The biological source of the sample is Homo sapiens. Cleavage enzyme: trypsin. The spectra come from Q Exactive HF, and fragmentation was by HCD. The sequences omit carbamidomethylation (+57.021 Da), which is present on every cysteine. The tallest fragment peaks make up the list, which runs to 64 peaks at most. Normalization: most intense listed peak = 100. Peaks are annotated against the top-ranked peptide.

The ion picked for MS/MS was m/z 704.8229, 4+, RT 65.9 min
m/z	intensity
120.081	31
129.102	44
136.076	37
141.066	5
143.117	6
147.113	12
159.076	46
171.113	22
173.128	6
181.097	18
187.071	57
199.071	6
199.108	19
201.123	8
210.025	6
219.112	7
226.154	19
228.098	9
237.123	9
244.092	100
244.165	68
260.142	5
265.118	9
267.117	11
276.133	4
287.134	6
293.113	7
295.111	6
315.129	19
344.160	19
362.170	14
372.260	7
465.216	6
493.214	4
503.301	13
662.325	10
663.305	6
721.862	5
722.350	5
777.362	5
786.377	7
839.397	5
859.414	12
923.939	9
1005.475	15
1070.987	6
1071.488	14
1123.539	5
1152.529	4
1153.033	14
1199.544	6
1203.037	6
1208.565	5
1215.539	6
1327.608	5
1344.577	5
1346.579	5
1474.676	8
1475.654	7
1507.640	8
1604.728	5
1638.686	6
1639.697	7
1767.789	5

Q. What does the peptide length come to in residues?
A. 24 residues long.

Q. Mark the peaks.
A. 147.113 = y1 +K, 244.165 = y2 +P, 372.260 = y3 +K, 503.301 = y4 +M, 1123.539 = y10, 721.862 = y12^2 +YR, 859.414 = y14^2 +FQ, 923.939 = y15^2 +E, 1005.475 = y16^2 +Y, 1070.987 = y17^2 +M, 1152.529 = y18^2 +Y, 1203.037 = y19^2 +T, 187.071 = b2 +DA, 244.092 = b3 +G, 315.129 = b4 +A, 129.102 = y1-H2O, 226.154 = y2-H2O, 159.076 = a2, 287.134 = a4, 171.113 = internal PT-CO, 181.097 = internal PT-H2O, 199.108 = internal PT, 237.123 = internal TY-CO, 260.142 = internal MK, 265.118 = internal TY, 267.117 = internal YM-CO, 276.133 = internal FQ, 293.113 = internal YE, 295.111 = internal YM, 344.160 = internal PTY-H2O, 362.170 = internal PTY, 493.214 = internal PTYM, 120.081 = Imm-F, 136.076 = Imm-Y, 1071.488 = y17^2 isotope

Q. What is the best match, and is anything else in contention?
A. DAGAPTYMYEFQYRPSFSSDMKPK (secure, 99%)

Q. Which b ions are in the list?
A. b2, b3 and b4.

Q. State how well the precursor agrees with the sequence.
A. A theoretical m/z of 704.8228 puts the error at +0.1 ppm.

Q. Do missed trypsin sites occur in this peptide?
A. There are none.

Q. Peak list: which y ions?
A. y1, y2, y3, y4, y10, y12, y14, y15, y16, y17, y18 and y19.